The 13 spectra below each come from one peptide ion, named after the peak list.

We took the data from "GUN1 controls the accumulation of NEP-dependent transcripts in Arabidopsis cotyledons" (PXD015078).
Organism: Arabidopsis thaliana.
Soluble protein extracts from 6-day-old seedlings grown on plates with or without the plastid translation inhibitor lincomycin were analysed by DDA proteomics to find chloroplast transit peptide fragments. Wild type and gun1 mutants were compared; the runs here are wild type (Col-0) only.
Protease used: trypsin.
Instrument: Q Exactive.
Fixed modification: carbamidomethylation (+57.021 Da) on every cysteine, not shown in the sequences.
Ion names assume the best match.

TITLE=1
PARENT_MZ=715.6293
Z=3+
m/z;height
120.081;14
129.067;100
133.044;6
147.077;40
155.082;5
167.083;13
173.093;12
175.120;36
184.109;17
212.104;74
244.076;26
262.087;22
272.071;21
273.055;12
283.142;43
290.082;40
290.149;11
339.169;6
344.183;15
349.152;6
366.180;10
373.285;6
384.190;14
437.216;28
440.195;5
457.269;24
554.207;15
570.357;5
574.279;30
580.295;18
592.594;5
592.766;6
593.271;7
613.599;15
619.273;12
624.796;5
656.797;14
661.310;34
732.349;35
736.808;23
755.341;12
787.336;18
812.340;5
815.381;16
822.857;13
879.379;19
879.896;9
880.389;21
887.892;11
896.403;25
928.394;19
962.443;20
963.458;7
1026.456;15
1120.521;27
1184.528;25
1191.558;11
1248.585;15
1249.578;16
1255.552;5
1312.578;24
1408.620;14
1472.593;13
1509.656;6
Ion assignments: 175.120 (y1); 290.149 (y2); 437.216 (y3); 574.279 (y4); 661.310 (y5); 732.349 (y6); 879.379 (y7); 440.195 (y7++); 1026.456 (y8); 1184.528 (y10); 592.766 (y10++); 1255.552 (y11); 1312.578 (y12); 656.797 (y12++); 1472.593 (y13); 736.808 (y13++); 787.336 (y14++); 822.857 (y15++); 928.394 (y17++); 290.082 (b2); 815.381 (y7-CH4SO); 1120.521 (y10-CH4SO); 1191.558 (y11-CH4SO); 619.273 (y11-H2O++); 1248.585 (y12-CH4SO); 624.796 (y12-CH4SO++); 1408.620 (y13-CH4SO); 1509.656 (y14-CH4SO); 755.341 (y14-CH4SO++); 896.403 (y17-CH4SO++); 272.071 (b2-H2O); 554.207 (b5-H2O); 262.087 (a2); 129.067 (internal GA); 155.082 (internal AT-H2O); 173.093 (internal AT); 184.109 (internal PN-CO); 212.104 (internal PN); 283.142 (internal PNA); 384.190 (internal PNAT); 120.081 (immonium F); 133.044 (immonium C(cam)); 593.271 (y10++ isotope); 880.389 (y7 isotope); 1249.578 (y12-CH4SO isotope)
Assignment: ECPNATCGAGTFM(ox)ASHFDR (confidence 99%)
Mods: oxidation on M13
Elemental formula: C87H129N27O31S3
Calculated monoisotopic mass: 2143.8510 Da
Share of listed intensity explained: 79%
Backbone bonds with an ion: 15 of 18

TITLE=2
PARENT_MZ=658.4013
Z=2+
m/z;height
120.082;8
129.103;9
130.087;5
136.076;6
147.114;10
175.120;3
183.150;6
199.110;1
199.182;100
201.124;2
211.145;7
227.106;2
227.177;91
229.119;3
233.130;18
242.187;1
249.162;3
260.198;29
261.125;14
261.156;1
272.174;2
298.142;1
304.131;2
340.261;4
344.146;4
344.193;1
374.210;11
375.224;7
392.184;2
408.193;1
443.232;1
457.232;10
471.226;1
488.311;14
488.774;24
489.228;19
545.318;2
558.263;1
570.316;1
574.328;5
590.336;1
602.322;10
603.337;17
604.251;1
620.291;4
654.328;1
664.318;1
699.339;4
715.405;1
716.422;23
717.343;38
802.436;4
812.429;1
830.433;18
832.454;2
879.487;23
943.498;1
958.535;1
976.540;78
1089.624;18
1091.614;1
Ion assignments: 147.114 (y1); 260.198 (y2); 375.224 (y3); 488.311 (y4); 603.337 (y5); 716.422 (y6); 879.487 (y7); 976.540 (y8); 488.774 (y8++); 1089.624 (y9); 545.318 (y9++); 227.177 (b2); 340.261 (b3); 129.103 (y1-H2O); 130.087 (y1-NH3); 242.187 (y2-H2O); 958.535 (y8-H2O); 199.182 (a2); 183.150 (internal LP-CO); 201.124 (internal LD-CO); 211.145 (internal LP); 229.119 (internal LD); 233.130 (internal PY-CO); 261.125 (internal PY); 344.146 (internal DLD); 374.210 (internal LPY); 392.184 (internal YLD); 457.232 (internal LDLD); 602.322 (internal PYLDL); 136.076 (immonium Y)
Assignment: LILPYLDLDIK (confidence 99%)
Mods: none
Elemental formula: C64H106N12O17
Calculated monoisotopic mass: 1314.7799 Da
Share of listed intensity explained: 80%
Backbone bonds with an ion: 9 of 10

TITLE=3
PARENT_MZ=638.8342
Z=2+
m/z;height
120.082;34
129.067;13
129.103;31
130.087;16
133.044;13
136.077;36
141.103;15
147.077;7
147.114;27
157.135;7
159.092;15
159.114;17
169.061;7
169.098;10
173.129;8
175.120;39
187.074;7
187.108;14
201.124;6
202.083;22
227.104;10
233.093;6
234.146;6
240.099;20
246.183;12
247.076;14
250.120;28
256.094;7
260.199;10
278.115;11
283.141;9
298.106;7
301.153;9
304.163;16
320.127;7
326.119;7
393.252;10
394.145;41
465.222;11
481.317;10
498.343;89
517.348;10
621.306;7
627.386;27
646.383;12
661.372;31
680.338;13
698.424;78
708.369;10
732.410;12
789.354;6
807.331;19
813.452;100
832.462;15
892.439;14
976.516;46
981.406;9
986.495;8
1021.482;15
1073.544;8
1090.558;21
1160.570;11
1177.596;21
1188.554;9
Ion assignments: 175.120 (y1); 498.343 (y4); 627.386 (y5); 698.424 (y6); 813.452 (y7); 976.516 (y8); 1090.558 (y9); 1177.596 (y10); 187.108 (b2); 301.153 (b3); 481.317 (y4-NH3); 1160.570 (y10-NH3); 169.098 (b2-H2O); 283.141 (b3-H2O); 159.114 (a2); 187.074 (internal DA); 202.083 (internal SN); 227.104 (internal EP); 250.120 (internal NY-CO); 278.115 (internal NY); 136.077 (immonium Y)
Assignment: VSNYDAEPLLR (confidence 99%)
Mods: none
Elemental formula: C56H89N15O19
Calculated monoisotopic mass: 1275.6459 Da
Share of listed intensity explained: 52%
Backbone bonds with an ion: 8 of 10

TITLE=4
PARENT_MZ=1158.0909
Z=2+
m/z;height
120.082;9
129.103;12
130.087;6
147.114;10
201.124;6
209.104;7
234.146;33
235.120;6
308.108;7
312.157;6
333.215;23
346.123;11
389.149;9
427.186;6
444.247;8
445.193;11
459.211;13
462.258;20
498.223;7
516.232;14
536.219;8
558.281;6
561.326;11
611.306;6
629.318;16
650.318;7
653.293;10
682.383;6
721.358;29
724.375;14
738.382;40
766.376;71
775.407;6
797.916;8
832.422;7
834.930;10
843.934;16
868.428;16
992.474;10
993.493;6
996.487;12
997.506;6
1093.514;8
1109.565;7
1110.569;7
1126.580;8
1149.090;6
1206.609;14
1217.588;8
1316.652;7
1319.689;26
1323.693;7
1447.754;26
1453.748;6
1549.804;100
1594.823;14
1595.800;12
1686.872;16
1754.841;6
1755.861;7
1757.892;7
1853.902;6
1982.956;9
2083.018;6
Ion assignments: 147.114 (y1); 234.146 (y2); 333.215 (y3); 462.258 (y4); 561.326 (y5); 721.358 (y6); 868.428 (y7); 996.487 (y8); 1109.565 (y9); 1323.693 (y11); 1549.804 (y13); 775.407 (y13++); 1686.872 (y14); 843.934 (y14++); 1757.892 (y15); 201.124 (b2); 459.211 (b4); 558.281 (b5); 629.318 (b6); 766.376 (b7); 992.474 (b9); 1093.514 (b10); 1206.609 (b11); 1319.689 (b12); 1447.754 (b13); 724.375 (b13++); 1594.823 (b14); 797.916 (b14++); 1754.841 (b15); 1853.902 (b16); 1982.956 (b17); 129.103 (y1-H2O); 130.087 (y1-NH3); 444.247 (y4-H2O); 834.930 (y14-H2O++); 312.157 (b3-H2O); 611.306 (b6-H2O); 738.382 (a7); 1149.090 (precursor-H2O++); 209.104 (internal AH); 235.120 (internal HP); 308.108 (internal FC); 389.149 (internal CVE); 445.193 (internal SEEV); 536.219 (internal FCVE); 682.383 (internal PETLLQ); 120.082 (immonium F); 1110.569 (y9 isotope)
Assignment: ISEEVAHPETLLQFCVEVSK (confidence 99%)
Mods: only the fixed ones
Elemental formula: C102H163N25O34S
Calculated monoisotopic mass: 2314.1515 Da
Share of listed intensity explained: 85%
Backbone bonds with an ion: 16 of 19

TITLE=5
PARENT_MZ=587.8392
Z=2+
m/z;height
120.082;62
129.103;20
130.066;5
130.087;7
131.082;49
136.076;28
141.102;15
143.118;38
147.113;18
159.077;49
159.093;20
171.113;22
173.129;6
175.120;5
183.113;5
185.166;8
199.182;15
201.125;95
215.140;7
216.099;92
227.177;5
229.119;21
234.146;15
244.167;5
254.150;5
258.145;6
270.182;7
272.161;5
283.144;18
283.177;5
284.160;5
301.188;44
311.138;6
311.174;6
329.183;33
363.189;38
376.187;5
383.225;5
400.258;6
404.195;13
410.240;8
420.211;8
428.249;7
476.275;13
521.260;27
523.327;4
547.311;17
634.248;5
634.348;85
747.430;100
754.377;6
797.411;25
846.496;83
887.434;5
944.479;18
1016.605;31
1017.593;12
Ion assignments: 147.113 (y1); 363.189 (y3); 476.275 (y4); 547.311 (y5); 634.348 (y6); 747.430 (y7); 846.496 (y8); 1016.605 (y10); 159.077 (b2); 216.099 (b3); 329.183 (b4); 428.249 (b5); 129.103 (y1-H2O); 130.087 (y1-NH3); 258.145 (y2-H2O); 311.174 (b4-H2O); 410.240 (b5-H2O); 523.327 (b6-H2O); 131.082 (a2); 301.188 (a4); 400.258 (a5); 143.118 (internal GL-CO); 171.113 (internal GL); 173.129 (internal LS-CO); 183.113 (internal LS-H2O); 201.125 (internal LS); 254.150 (internal LSA-H2O); 270.182 (internal GLV); 272.161 (internal LSA)
Assignment: SAGLVLSALSEK (confidence 99%)
Mods: none
Elemental formula: C51H91N13O18
Calculated monoisotopic mass: 1173.6605 Da
Share of listed intensity explained: 71%
Backbone bonds with an ion: 9 of 11

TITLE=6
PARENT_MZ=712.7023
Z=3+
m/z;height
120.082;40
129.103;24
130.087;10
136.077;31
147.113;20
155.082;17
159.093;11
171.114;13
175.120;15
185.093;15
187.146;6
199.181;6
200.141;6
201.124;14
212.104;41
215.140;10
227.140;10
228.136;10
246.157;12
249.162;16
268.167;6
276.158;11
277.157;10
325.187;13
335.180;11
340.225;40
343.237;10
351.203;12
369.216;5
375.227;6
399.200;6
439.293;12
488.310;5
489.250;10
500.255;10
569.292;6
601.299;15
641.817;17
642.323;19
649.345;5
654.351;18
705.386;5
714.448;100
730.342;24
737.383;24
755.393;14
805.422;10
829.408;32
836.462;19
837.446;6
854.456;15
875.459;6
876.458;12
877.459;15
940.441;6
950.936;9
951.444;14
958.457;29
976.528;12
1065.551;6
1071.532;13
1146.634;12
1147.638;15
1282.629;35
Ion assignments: 147.113 (y1); 399.200 (y3); 500.255 (y4); 601.299 (y5); 730.342 (y6); 829.408 (y7); 958.457 (y8); 1071.532 (y9); 1282.629 (y11); 641.817 (y11++); 155.082 (b2); 268.167 (b3); 369.216 (b4); 654.351 (b7); 755.393 (b8); 854.456 (b9); 1065.551 (b11); 129.103 (y1-H2O); 130.087 (y1-NH3); 940.441 (y8-H2O); 351.203 (b4-H2O); 737.383 (b8-H2O); 836.462 (b9-H2O); 325.187 (internal PNL); 642.323 (y11++ isotope)
Assignment: PGITLGDTVPNLEVETTHDK (confidence 99%)
Mods: none
Elemental formula: C92H150N24O34
Calculated monoisotopic mass: 2135.0746 Da
Share of listed intensity explained: 40%
Backbone bonds with an ion: 14 of 19

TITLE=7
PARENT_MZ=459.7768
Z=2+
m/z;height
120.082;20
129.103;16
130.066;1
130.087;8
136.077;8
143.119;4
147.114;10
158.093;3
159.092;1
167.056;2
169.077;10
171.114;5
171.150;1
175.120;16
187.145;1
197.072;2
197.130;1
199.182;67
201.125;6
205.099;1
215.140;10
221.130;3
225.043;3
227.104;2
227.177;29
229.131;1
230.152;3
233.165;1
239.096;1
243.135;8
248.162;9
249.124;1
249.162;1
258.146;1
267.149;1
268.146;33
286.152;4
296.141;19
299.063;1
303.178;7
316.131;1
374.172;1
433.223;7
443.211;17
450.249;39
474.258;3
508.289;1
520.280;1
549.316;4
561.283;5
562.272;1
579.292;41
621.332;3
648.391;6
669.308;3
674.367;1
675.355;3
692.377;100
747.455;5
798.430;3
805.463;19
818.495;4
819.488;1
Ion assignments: 175.120 (y1); 303.178 (y3); 450.249 (y4); 579.292 (y5); 692.377 (y6); 805.463 (y7); 227.177 (b2); 158.093 (y1-NH3); 229.131 (y2-NH3); 286.152 (y3-NH3); 433.223 (y4-NH3); 561.283 (y5-H2O); 674.367 (y6-H2O); 675.355 (y6-NH3); 199.182 (a2); 205.099 (internal FG); 215.140 (internal LE-CO); 243.135 (internal LE); 120.082 (immonium F)
Assignment: LLLEFGAR (confidence 99%)
Mods: none
Elemental formula: C43H71N11O11
Calculated monoisotopic mass: 917.5335 Da
Share of listed intensity explained: 64%
Backbone bonds with an ion: 6 of 7

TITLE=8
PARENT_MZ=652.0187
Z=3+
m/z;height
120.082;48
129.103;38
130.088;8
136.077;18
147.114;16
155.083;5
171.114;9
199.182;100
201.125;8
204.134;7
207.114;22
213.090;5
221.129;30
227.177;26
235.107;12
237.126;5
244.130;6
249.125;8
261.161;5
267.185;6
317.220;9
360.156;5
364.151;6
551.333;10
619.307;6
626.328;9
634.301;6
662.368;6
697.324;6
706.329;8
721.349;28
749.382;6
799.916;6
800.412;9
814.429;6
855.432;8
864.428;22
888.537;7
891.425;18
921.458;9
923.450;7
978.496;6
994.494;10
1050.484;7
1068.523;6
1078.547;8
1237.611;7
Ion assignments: 147.114 (y1); 204.134 (y2); 317.220 (y3); 551.333 (y5); 923.450 (y8); 994.494 (y9); 1237.611 (y11); 619.307 (y11++); 749.382 (y13++); 799.916 (y14++); 864.428 (y15++); 227.177 (b2); 129.103 (y1-H2O); 130.088 (y1-NH3); 662.368 (y6-NH3); 855.432 (y15-H2O++); 814.429 (b7-H2O); 199.182 (a2); 171.114 (internal IG); 221.129 (internal TF-CO); 244.130 (internal DK); 249.125 (internal TF); 261.161 (internal FL); 120.082 (immonium F); 800.412 (y14++ isotope)
Assignment: LIETFLDKAEDQPHIGK (confidence 99%)
Mods: none
Elemental formula: C88H140N22O28
Calculated monoisotopic mass: 1953.0207 Da
Share of listed intensity explained: 66%
Backbone bonds with an ion: 10 of 16

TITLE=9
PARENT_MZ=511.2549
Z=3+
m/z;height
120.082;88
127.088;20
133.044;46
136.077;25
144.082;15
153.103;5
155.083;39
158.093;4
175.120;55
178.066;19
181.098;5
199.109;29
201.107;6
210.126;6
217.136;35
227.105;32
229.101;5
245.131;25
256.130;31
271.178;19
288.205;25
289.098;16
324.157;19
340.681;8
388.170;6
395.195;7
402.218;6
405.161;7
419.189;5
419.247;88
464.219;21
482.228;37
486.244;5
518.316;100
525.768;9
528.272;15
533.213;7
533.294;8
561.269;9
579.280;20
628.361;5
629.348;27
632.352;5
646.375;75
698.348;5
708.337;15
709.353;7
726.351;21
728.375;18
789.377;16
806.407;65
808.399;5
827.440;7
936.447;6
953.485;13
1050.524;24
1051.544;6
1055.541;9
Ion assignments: 175.120 (y1); 288.205 (y2); 419.247 (y3); 210.126 (y3++); 518.316 (y4); 646.375 (y5); 806.407 (y6); 953.485 (y7); 1050.524 (y8); 525.768 (y8++); 155.083 (b2); 256.130 (b3); 482.228 (b5); 579.280 (b6); 726.351 (b7); 158.093 (y1-NH3); 271.178 (y2-NH3); 402.218 (y3-NH3); 629.348 (y5-NH3); 789.377 (y6-NH3); 395.195 (y6-NH3++); 936.447 (y7-NH3); 464.219 (b5-H2O); 561.269 (b6-H2O); 708.337 (b7-H2O); 127.088 (a2); 181.098 (internal PT-H2O); 199.109 (internal PT); 217.136 (internal PF-CO); 227.105 (internal PE); 245.131 (internal PF); 289.098 (internal CQ); 324.157 (internal PEP); 388.170 (internal CQV); 405.161 (internal PFC); 120.082 (immonium F); 133.044 (immonium C(cam))
Assignment: GPTPEPFCQVMLR (confidence 98%)
Mods: only the fixed ones
Elemental formula: C67H106N18O19S2
Calculated monoisotopic mass: 1530.7323 Da
Share of listed intensity explained: 85%
Backbone bonds with an ion: 10 of 12

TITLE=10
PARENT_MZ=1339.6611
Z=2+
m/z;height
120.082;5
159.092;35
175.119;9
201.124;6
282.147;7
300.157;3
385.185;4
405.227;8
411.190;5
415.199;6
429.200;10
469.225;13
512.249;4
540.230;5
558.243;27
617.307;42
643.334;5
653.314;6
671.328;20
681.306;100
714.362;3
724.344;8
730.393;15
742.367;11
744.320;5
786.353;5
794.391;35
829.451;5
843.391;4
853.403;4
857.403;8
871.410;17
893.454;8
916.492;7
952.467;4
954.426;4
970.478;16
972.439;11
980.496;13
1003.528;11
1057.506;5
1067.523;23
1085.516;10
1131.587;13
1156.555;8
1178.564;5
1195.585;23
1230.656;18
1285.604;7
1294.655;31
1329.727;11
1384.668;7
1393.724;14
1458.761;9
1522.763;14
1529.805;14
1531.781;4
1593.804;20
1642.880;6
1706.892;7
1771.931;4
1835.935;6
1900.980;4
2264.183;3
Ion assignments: 175.119 (y1); 469.225 (y3); 681.306 (y5); 794.391 (y6); 893.454 (y7); 980.496 (y8); 1067.523 (y9); 1195.585 (y10); 1294.655 (y11); 1393.724 (y12); 1522.763 (y13); 1593.804 (y14); 1706.892 (y15); 1835.935 (y16); 415.199 (b3); 512.249 (b4); 843.391 (b7); 972.439 (b8); 1085.516 (b9); 1156.555 (b10); 1285.604 (b11); 1384.668 (b12); 405.227 (y3-CH4SO); 617.307 (y5-CH4SO); 730.393 (y6-CH4SO); 916.492 (y8-CH4SO); 1003.528 (y9-CH4SO); 1131.587 (y10-CH4SO); 1178.564 (y10-NH3); 1230.656 (y11-CH4SO); 1329.727 (y12-CH4SO); 1458.761 (y13-CH4SO); 1529.805 (y14-CH4SO); 1642.880 (y15-CH4SO); 1771.931 (y16-CH4SO); 1900.980 (y17-CH4SO); 954.426 (b8-H2O); 201.124 (a2); 282.147 (internal PTT-H2O); 300.157 (internal PTT); 429.200 (internal PTTE); 558.243 (internal PTTEE); 671.328 (internal PTTEEI); 120.082 (immonium F); 159.092 (immonium W)
Assignment: DIWPTTEEIAEVVQSSVLPDM(ox)FR (confidence 99%)
Mods: oxidation on M21
Elemental formula: C119H184N28O40S
Calculated monoisotopic mass: 2677.2945 Da
Share of listed intensity explained: 84%
Backbone bonds with an ion: 16 of 22

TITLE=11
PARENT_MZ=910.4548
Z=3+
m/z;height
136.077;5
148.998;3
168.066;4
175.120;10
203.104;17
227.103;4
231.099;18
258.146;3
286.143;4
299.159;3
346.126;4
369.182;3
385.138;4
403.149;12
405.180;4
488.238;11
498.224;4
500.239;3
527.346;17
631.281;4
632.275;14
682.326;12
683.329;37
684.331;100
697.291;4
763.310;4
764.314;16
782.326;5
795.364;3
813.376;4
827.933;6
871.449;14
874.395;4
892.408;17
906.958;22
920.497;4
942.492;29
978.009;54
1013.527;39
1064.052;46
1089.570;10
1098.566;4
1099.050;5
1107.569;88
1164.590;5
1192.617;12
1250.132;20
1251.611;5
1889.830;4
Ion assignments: 175.120 (y1); 527.346 (y4); 827.933 (y16++); 871.449 (y17++); 906.958 (y18++); 942.492 (y19++); 978.009 (y20++); 1013.527 (y21++); 1064.052 (y22++); 1107.569 (y23++); 1192.617 (y25++); 1250.132 (y26++); 231.099 (b2); 346.126 (b3); 403.149 (b4); 920.497 (y8-NH3); 1098.566 (y23-H2O++); 1099.050 (y23-NH3++); 385.138 (b4-H2O); 498.224 (b5-H2O); 203.104 (a2); 258.146 (internal GLS); 286.143 (internal DGL); 369.182 (internal SSPP)
Assignment: TEDGLSTAAAASGSTAVQSSPPTDRPVR (confidence 90%)
Mods: none
Elemental formula: C111H185N35O45
Calculated monoisotopic mass: 2728.3264 Da
Share of listed intensity explained: 61%
Backbone bonds with an ion: 13 of 27

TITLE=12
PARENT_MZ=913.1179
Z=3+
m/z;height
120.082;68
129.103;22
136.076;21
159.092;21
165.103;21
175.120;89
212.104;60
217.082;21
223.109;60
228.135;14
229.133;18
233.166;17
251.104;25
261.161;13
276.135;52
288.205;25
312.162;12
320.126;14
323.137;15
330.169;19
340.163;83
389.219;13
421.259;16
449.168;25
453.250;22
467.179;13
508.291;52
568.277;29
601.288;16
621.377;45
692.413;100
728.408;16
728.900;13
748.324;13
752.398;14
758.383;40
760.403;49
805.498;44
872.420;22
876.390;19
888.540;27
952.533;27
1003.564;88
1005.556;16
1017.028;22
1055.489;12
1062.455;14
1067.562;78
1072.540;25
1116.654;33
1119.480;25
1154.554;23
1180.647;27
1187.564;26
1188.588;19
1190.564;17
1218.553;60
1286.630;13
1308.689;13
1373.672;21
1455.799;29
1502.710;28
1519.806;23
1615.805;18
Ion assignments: 175.120 (y1); 421.259 (y3); 508.291 (y4); 621.377 (y5); 692.413 (y6); 805.498 (y7); 952.533 (y8); 1067.562 (y9); 1180.647 (y10); 1519.806 (y13); 760.403 (y13++); 601.288 (b5); 748.324 (b6); 876.390 (b7); 1062.455 (b8); 1119.480 (b9); 1218.553 (b10); 888.540 (y8-CH4SO); 1003.564 (y9-CH4SO); 1116.654 (y10-CH4SO); 1455.799 (y13-CH4SO); 728.408 (y13-CH4SO++); 1055.489 (b9-CH4SO); 1154.554 (b10-CH4SO); 1190.564 (a10); 212.104 (internal PN); 340.163 (internal PNQ); 453.250 (internal PNQI); 568.277 (internal PNQID); 120.082 (immonium F); 159.092 (immonium W)
Assignment: DKEDIM(ox)QWGVPNQIDM(ox)IALSFVR (confidence 99%)
Mods: oxidation on M6 and oxidation on M16
Elemental formula: C120H189N31O38S2
Calculated monoisotopic mass: 2736.3251 Da
Share of listed intensity explained: 63%
Backbone bonds with an ion: 15 of 22

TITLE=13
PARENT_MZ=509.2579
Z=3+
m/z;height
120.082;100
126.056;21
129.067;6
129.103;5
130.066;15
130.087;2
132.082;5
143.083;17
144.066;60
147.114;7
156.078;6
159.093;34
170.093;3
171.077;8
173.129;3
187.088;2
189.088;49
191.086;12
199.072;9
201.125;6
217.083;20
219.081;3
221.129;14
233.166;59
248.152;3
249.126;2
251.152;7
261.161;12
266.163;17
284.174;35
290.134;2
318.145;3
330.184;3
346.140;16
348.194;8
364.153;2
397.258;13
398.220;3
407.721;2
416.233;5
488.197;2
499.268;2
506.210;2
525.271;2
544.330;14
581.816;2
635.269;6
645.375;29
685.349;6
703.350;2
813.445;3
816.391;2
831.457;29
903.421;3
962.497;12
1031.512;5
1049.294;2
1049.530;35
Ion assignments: 147.114 (y1); 284.174 (y2); 397.258 (y3); 544.330 (y4); 645.375 (y5); 831.457 (y6); 416.233 (y6++); 962.497 (y7); 1049.530 (y8); 525.271 (y8++); 581.816 (y9++); 217.083 (b2); 364.153 (b3); 129.103 (y1-H2O); 130.087 (y1-NH3); 266.163 (y2-H2O); 813.445 (y6-H2O); 407.721 (y6-NH3++); 1031.512 (y8-H2O); 199.072 (b2-H2O); 346.140 (b3-H2O); 189.088 (a2); 173.129 (internal IS-CO); 191.086 (internal SM-CO); 201.125 (internal IS); 219.081 (internal SM); 221.129 (internal TF-CO); 233.166 (internal FI-CO); 249.126 (internal TF); 251.152 (internal LH); 261.161 (internal FI); 330.184 (internal FIS-H2O); 348.194 (internal FIS); 398.220 (internal FLH); 499.268 (internal TFLH); 506.210 (internal SMWT); 120.082 (immonium F); 159.093 (immonium W)
Assignment: DTFISMWTFLHK (confidence 99%)
Mods: none
Elemental formula: C73H104N16O18S
Calculated monoisotopic mass: 1524.7435 Da
Share of listed intensity explained: 77%
Backbone bonds with an ion: 10 of 11